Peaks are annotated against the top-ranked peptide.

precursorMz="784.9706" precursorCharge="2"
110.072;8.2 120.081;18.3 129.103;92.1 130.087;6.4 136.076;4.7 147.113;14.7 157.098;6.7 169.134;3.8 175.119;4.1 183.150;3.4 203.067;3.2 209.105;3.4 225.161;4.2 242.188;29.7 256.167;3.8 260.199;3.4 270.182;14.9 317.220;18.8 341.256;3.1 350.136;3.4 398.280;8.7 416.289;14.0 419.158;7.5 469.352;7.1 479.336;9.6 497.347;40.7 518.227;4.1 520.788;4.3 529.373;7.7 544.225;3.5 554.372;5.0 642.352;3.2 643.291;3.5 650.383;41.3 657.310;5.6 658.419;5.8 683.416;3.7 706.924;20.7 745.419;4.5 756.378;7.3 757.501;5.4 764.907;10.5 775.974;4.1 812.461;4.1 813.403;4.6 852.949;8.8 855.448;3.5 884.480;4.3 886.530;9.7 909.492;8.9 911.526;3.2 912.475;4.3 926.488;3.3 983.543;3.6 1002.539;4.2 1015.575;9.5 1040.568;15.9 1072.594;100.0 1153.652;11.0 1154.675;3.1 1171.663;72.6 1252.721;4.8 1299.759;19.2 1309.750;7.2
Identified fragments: 147.11 -> y1+; 260.20 -> y2+; 317.22 -> y3+; 416.29 -> y4+; 529.37 -> y5+; 658.42 -> y6+; 886.53 -> y8+; 1015.58 -> y9+; 1072.59 -> y10+; 1171.66 -> y11+; 1299.76 -> y12+; 650.38 -> y12++; 706.92 -> y13++; 157.10 -> b2+; 270.18 -> b3+; 398.28 -> b4+; 497.35 -> b5+; 554.37 -> b6+; 683.42 -> b7+; 812.46 -> b8+; 911.53 -> b9+; 1040.57 -> b10+; 520.79 -> b10++; 1153.65 -> b11+; 1252.72 -> b12+; 1309.75 -> b13+; 130.09 -> y1-NH3+; 479.34 -> b5-H2O+; 129.10 -> a2+; 242.19 -> a3+; 469.35 -> a5+; 341.26 -> int VIK
Proposed sequence: GVIKVGEEVEIVGIK (0.99)
PTMs: none; Chemical formula: C71H125N17O22; Precursor error: +5.2 ppm; Matched intensity: 79%; Cleavages seen: 13 of 14; Precursor neutral mass: 1567.927 Da; Order taken from the database: G1-V2

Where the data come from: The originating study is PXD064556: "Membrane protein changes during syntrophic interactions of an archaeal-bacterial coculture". The study's record names Nitratidesulfovibrio vulgaris str. Hildenborough and Methanococcus maripaludis S2. Conditions of this sample: material: whole cells; medium: CCMA medium, anaerobic, 37 °C; time: stationary phase. Protease used: trypsin. Instrument: Orbitrap Exploris 480, HCD.